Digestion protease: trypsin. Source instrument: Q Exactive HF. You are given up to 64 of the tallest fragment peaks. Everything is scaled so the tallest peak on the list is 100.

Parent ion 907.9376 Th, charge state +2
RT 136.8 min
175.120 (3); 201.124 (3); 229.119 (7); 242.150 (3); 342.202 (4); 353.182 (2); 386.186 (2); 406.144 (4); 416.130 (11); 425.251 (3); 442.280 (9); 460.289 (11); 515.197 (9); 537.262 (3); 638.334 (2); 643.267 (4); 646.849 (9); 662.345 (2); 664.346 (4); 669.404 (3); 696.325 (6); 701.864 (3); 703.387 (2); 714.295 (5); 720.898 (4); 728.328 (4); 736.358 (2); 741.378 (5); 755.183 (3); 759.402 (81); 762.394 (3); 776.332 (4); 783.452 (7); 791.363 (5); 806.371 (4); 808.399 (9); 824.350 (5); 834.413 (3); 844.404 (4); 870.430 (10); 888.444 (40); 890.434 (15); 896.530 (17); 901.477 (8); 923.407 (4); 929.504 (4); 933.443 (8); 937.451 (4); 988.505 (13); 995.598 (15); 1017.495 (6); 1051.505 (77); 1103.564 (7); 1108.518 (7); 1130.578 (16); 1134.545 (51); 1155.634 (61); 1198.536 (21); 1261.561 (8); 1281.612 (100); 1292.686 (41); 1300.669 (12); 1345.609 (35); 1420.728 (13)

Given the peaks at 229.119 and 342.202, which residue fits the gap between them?
Peak-to-peak difference 113.083; matches leucine or isoleucine (L/I), residue mass 113.084.

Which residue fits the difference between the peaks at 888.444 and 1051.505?
Spacing 163.061 -> tyrosine (Y), residue mass 163.063.

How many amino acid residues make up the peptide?
Its length is 15 residues.

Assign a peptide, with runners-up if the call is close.
VELQFM[+15.9949]YEPSDTALR
Estimated confidence: 99%

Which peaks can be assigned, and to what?
175.120: y1, 201.124: a2, 229.119: b2, 342.202: b3, 442.280: y4-H2O, 460.289: y4, 662.345: y6, 728.328: y12-H2O^2, 759.402: y7, 870.430: y8-H2O, 888.444: y8, 1051.505: y9, 1134.545: y10-CH4SO, 1198.536: y10, 1281.612: y11-CH4SO, 1345.609: y11

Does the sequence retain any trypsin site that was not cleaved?
No missed cleavages.

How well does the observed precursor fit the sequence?
Theoretical m/z 907.9351; mass error +2.8 ppm.

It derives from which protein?
Mitochondrial association factor 1 form a1 (MAF1a1, A0A193AUK9, Toxoplasma gondii), residues 406 to 420.

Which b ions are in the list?
b2 and b3.